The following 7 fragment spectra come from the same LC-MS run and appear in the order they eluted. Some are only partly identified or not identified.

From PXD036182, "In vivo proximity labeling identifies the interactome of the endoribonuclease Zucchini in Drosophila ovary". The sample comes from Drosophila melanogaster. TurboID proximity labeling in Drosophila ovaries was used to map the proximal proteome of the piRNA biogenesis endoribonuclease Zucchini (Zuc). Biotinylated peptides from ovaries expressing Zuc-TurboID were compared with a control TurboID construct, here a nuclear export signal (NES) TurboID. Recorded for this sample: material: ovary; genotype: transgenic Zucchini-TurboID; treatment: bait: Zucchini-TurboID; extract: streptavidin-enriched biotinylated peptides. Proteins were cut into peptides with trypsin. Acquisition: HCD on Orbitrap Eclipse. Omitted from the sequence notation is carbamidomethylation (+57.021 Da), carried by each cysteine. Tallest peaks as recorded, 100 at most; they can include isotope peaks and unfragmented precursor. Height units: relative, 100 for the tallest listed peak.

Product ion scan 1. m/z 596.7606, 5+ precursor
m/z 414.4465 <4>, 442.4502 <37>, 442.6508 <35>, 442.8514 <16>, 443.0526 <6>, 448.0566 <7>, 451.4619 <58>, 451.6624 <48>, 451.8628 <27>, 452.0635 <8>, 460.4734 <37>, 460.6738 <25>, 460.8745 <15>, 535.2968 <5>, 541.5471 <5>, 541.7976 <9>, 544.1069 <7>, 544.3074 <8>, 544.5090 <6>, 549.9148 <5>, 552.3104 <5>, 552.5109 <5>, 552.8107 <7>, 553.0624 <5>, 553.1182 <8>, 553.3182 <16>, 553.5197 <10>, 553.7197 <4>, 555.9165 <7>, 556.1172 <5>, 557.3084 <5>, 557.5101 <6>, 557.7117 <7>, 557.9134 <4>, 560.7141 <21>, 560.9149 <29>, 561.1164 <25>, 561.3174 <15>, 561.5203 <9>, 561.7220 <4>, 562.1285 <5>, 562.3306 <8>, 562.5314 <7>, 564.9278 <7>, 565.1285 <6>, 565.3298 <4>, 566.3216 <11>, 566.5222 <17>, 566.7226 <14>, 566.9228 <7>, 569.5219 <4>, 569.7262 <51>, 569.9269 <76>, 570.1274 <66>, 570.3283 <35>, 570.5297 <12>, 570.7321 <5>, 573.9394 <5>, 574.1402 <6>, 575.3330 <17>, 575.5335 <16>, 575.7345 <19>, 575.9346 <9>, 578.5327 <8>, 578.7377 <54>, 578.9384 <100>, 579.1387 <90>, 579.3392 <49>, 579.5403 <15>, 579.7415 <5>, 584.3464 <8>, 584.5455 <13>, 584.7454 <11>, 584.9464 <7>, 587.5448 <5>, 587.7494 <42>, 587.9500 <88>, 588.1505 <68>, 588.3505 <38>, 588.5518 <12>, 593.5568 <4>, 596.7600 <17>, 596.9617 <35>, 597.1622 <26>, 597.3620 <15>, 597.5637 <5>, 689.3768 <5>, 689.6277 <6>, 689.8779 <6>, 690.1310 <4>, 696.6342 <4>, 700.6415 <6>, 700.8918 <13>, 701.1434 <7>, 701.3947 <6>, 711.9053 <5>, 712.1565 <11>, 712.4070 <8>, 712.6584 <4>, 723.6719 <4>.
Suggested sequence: unknown

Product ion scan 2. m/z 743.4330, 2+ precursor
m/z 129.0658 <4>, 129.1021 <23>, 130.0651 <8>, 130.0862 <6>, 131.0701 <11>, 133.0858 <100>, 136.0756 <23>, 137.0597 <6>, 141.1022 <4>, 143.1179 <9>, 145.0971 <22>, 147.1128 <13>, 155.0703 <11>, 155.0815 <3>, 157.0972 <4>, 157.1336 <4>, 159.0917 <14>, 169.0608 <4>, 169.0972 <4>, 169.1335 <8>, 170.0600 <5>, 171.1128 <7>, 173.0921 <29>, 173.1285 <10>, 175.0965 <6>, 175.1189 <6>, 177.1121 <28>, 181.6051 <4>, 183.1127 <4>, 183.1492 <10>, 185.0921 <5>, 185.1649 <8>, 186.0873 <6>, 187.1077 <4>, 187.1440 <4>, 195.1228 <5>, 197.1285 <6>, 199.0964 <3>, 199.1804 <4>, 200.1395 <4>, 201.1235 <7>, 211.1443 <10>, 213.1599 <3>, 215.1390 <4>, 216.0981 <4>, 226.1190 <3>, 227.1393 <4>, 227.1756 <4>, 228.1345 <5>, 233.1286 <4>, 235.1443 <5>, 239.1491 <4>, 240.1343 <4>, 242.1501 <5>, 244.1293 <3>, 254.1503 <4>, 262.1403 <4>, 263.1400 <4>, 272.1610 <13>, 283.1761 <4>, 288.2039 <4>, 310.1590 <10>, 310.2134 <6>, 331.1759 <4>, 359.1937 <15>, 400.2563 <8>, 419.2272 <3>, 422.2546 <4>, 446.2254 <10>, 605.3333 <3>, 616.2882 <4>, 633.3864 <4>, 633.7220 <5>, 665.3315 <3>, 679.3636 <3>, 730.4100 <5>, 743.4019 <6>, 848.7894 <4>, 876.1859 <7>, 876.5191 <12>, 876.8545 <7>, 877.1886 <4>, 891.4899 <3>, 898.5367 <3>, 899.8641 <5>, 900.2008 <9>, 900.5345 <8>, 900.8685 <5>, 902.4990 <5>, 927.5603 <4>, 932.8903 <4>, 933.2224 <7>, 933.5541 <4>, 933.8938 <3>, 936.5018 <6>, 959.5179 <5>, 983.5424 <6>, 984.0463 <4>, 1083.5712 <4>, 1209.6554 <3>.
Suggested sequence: no confident match

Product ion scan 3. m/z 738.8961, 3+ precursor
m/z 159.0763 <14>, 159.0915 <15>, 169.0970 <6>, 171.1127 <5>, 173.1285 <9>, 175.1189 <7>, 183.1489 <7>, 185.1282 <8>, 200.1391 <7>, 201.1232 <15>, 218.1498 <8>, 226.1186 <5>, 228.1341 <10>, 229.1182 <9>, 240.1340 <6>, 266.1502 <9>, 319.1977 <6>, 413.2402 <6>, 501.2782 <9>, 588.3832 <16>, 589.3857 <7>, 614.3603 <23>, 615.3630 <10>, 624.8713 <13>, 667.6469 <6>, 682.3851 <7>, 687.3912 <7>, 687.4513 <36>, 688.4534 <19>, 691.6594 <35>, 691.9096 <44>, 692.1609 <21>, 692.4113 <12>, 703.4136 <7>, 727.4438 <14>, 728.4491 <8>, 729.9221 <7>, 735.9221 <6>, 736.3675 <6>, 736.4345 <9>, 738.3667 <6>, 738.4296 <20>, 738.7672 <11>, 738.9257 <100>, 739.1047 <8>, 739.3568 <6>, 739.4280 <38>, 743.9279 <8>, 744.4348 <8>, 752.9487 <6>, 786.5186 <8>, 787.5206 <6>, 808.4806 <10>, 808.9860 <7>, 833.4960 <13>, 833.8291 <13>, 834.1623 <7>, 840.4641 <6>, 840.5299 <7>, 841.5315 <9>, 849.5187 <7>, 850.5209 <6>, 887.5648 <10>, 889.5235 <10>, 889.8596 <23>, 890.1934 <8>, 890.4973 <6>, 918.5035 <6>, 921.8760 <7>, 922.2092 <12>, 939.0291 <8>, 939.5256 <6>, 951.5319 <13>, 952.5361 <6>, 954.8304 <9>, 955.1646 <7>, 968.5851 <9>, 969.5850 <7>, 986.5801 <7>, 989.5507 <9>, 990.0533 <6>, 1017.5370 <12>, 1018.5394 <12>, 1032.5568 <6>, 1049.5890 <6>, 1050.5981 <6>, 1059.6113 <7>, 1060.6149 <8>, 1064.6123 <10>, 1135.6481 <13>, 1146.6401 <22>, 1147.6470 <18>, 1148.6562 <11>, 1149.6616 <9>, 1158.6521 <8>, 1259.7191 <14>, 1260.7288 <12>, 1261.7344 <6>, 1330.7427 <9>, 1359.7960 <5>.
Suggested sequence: not identified
Part of the spectrum fits: DDILRIYQKVQLIIATPGR, 3+, precursor 738.10. Ions: 175.1189 [y1] | 501.2782 [y5] | 614.3603 [y6] | 727.4438 [y7] | 840.5299 [y8] | 968.5851 [y9] | 1017.5370 [b8]

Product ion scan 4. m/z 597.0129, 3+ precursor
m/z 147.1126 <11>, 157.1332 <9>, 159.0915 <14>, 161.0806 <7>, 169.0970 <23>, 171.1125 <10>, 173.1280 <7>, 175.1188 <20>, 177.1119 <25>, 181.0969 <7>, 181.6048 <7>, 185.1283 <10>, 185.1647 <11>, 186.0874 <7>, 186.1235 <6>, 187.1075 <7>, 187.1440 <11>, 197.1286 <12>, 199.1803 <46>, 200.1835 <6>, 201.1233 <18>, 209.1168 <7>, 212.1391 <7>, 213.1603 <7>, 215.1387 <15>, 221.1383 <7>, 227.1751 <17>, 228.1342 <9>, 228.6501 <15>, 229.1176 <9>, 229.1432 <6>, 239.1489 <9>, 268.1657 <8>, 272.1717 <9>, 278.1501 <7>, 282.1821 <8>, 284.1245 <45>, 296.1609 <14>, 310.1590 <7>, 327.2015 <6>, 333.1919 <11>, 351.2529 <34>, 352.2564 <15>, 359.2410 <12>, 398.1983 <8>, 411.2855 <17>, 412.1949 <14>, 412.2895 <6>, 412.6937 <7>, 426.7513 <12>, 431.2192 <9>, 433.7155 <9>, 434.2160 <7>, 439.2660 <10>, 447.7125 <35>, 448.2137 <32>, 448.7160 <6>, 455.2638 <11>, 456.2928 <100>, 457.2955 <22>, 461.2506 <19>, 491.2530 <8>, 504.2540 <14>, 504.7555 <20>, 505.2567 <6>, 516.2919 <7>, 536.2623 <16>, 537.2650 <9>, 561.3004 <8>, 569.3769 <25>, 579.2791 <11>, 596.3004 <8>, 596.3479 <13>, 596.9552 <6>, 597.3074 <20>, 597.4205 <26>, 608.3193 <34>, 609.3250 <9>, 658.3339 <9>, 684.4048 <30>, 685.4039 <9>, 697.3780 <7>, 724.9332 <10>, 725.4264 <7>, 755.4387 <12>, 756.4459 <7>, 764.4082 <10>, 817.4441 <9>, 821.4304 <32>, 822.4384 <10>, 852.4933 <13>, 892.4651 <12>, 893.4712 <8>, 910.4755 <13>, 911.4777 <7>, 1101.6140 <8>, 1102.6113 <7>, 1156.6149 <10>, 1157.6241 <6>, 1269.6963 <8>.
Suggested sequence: unidentified
Part of the spectrum fits: LLTQARPQLDVFLKYAKVELTPPTPADIPAIR, 6+, precursor 596.68. Ions: 175.1188 [y1] | 227.1751 [b2] | 359.2410 [y3] | 456.2928 [y4] | 569.3769 [y5] | 684.4048 [y6] | 755.4387 [y7] | 852.4933 [y8]

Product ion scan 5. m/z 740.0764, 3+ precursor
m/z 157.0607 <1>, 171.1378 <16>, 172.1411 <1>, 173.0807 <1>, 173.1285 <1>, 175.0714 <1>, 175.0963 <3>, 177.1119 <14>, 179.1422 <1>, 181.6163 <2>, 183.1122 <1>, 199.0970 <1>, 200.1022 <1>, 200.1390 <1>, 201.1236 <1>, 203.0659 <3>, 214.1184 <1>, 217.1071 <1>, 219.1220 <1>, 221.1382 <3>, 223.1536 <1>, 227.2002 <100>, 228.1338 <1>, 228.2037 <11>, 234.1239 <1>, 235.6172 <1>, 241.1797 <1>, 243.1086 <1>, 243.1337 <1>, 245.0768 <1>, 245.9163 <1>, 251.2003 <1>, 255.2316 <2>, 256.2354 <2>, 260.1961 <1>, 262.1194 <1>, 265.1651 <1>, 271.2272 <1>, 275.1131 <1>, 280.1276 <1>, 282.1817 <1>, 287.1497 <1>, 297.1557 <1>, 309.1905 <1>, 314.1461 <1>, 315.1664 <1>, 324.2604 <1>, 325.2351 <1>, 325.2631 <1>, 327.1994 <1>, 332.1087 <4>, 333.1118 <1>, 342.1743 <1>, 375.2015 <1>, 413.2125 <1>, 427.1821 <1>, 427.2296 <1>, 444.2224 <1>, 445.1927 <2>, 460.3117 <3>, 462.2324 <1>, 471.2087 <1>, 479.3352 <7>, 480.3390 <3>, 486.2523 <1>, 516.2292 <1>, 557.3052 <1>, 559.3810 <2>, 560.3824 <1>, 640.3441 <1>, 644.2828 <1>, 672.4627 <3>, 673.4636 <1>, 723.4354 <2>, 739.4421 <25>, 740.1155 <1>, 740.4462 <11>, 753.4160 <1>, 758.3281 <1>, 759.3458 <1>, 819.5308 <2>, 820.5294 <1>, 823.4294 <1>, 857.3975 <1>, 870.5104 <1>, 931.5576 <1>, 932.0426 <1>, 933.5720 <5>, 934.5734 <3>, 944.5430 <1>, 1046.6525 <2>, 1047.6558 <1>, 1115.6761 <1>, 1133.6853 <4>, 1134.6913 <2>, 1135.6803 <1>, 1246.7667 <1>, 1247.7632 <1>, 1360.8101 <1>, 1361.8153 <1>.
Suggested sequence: unknown
Part of the spectrum fits: SDELAQNVNLSINFLVSLLK, 3+, precursor 739.74. Ions: 203.0659 [b2] | 260.1961 [y2] | 332.1087 [b3] | 445.1927 [b4] | 460.3117 [y4] | 516.2292 [b5] | 559.3810 [y5] | 672.4627 [y6] | 758.3281 [b7] | 819.5308 [y7] | 857.3975 [b8] | 933.5720 [y8] | 1133.6853 [y10]

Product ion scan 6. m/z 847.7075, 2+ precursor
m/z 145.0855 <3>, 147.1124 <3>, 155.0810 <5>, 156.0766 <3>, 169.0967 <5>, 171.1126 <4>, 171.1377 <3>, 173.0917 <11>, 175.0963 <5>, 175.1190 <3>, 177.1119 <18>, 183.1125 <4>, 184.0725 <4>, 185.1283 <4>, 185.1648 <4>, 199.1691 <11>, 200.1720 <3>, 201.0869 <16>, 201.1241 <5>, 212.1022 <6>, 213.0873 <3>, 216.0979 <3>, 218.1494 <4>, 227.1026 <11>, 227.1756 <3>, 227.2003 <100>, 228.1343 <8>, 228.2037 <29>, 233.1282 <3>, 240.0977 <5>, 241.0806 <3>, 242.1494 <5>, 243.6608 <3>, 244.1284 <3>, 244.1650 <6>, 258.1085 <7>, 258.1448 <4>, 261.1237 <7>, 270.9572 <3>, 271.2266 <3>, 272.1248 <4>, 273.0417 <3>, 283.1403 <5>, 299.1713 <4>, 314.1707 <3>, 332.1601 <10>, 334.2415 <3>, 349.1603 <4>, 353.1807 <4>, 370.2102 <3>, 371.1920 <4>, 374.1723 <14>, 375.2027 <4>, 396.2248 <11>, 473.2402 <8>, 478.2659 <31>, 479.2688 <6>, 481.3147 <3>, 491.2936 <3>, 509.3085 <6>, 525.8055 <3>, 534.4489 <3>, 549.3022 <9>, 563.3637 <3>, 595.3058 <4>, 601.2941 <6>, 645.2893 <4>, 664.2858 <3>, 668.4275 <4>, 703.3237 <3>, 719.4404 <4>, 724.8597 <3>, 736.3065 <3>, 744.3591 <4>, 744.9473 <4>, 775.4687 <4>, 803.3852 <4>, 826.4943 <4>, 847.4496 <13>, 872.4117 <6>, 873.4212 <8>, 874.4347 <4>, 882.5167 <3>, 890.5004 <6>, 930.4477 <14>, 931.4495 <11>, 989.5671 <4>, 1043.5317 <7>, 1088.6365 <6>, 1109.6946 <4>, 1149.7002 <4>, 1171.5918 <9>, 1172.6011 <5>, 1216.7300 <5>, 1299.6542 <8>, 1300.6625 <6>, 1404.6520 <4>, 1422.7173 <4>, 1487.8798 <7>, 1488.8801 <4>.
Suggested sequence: unidentified
Part of the spectrum fits: NPALIPLYVCVGAGAIGAVYYMAR, 3+, precursor 847.11. Ions: 175.1190 [y1] | 212.1022 [b2] | 283.1403 [b3] | 396.2248 [b4] | 509.3085 [b5] | 703.3237 [y5] | 719.4404 [b7] | 930.4477 [y8] | 1043.5317 [y9] | 1171.5918 [y11] | 1299.6542 [y13]

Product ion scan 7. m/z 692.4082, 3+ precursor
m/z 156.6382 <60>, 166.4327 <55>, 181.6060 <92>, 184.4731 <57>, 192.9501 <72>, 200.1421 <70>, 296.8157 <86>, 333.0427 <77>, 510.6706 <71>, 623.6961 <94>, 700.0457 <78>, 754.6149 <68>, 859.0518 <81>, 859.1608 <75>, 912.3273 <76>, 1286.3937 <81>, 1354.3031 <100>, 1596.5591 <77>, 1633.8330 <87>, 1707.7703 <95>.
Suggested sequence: unidentified